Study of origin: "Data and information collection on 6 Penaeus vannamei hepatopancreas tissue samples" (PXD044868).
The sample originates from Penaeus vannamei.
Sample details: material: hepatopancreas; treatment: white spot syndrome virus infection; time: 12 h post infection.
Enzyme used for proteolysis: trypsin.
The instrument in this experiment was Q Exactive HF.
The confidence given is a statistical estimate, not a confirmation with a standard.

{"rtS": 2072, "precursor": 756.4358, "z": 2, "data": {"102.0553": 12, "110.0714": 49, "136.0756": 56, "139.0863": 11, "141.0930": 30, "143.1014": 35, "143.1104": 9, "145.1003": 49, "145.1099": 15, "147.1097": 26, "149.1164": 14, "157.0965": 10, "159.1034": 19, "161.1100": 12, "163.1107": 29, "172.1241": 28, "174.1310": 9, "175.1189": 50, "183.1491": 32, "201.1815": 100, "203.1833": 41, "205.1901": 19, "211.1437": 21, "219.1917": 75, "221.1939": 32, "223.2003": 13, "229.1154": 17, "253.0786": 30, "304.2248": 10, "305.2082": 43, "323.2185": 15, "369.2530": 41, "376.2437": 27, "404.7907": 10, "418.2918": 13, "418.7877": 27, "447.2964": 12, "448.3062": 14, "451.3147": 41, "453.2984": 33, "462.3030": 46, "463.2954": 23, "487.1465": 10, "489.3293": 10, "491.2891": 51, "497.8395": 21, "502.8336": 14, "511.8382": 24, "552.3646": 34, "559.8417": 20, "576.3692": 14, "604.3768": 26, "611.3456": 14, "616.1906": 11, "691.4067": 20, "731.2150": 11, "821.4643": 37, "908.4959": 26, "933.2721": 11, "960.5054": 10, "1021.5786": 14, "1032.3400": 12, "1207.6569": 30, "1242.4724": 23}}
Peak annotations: 451.31 [y(1)+ +K[+304.2054]]; 552.36 [y(2)+ +T]; 821.46 [y(5)+ +PGD]; 908.50 [y(6)+ +S]; 1021.58 [y(7)+ +I]; 491.29 [b(1)+ +[+304.2054]-W]; 604.38 [b(2)+ +I]; 691.41 [b(3)+ +S]; 960.51 [b(6)+ +PGD]; 463.30 [a(1)+]
Top candidate: [+304.2054]-WISPGDTK[+304.2054]
Match confidence: 99%
Calculated monoisotopic mass: 1510.8605 Da
Precursor error: -2.3 ppm
Bonds covered: 5 of 7
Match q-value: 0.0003